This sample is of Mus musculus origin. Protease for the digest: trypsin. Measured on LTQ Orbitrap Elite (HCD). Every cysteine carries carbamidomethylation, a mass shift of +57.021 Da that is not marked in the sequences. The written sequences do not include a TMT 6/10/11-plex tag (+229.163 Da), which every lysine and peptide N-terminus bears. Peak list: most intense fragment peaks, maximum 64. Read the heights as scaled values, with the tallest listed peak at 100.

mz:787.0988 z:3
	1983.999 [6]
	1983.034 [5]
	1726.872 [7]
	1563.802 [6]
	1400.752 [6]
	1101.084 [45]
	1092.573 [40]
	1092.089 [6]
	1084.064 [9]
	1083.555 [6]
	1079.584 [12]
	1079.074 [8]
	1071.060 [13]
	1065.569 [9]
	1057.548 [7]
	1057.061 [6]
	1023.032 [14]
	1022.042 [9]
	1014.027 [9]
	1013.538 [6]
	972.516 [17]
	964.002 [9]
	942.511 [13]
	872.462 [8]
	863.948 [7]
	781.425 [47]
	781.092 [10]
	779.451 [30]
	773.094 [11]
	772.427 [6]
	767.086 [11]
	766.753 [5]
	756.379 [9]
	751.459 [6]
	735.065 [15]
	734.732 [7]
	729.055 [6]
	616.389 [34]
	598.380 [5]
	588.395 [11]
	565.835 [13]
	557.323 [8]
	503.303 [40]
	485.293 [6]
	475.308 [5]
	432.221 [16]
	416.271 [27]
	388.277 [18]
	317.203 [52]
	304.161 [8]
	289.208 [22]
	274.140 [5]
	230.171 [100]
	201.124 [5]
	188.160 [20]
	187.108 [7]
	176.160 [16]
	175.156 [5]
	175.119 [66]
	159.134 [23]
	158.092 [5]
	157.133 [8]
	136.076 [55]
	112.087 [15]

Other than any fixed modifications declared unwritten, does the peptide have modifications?
No, none.

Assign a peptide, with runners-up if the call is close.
{"SVSLYYTGEKGQRQER": 0.99}

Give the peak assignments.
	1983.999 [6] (?)
	1983.034 [5] (?)
	1726.872 [7] (y12-NH3)
	1563.802 [6] (y11-NH3)
	1400.752 [6] (y10-NH3)
	1101.084 [45] (?)
	1092.573 [40] (?)
	1092.089 [6] (?)
	1084.064 [9] (?)
	1083.555 [6] (?)
	1079.584 [12] (?)
	1079.074 [8] (?)
	1071.060 [13] (?)
	1065.569 [9] (?)
	1057.548 [7] (?)
	1057.061 [6] (?)
	1023.032 [14] (?)
	1022.042 [9] (y15^2)
	1014.027 [9] (?)
	1013.538 [6] (y15-NH3^2)
	972.516 [17] (y14^2)
	964.002 [9] (y14-NH3^2)
	942.511 [13] (b6)
	872.462 [8] (y12^2)
	863.948 [7] (y12-NH3^2)
	781.425 [47] (prec-NH3^3)
	781.092 [10] (prec-H2O^3)
	779.451 [30] (b5)
	773.094 [11] (?)
	772.427 [6] (?)
	767.086 [11] (?)
	766.753 [5] (?)
	756.379 [9] (y6-NH3)
	751.459 [6] (a5)
	735.065 [15] (?)
	734.732 [7] (?)
	729.055 [6] (?)
	616.389 [34] (b4)
	598.380 [5] (b4-H2O)
	588.395 [11] (a4)
	565.835 [13] (y7^2)
	557.323 [8] (y7-NH3^2)
	503.303 [40] (b3)
	485.293 [6] (b3-H2O)
	475.308 [5] (a3)
	432.221 [16] (y3)
	416.271 [27] (b2)
	388.277 [18] (a2)
	317.203 [52] (b1)
	304.161 [8] (y2)
	289.208 [22] (a1)
	274.140 [5] (?)
	230.171 [100] (cleaved tag)
	201.124 [5] (int SL)
	188.160 [20] (?)
	187.108 [7] (int VS)
	176.160 [16] (?)
	175.156 [5] (?)
	175.119 [66] (y1)
	159.134 [23] (?)
	158.092 [5] (y1-NH3)
	157.133 [8] (?)
	136.076 [55] (imm Y)
	112.087 [15] (imm R-NH3)

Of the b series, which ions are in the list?
b1, b2, b3, b4, b5 and b6.

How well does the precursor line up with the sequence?
Calculated m/z: 787.0972; error: +2.0 ppm.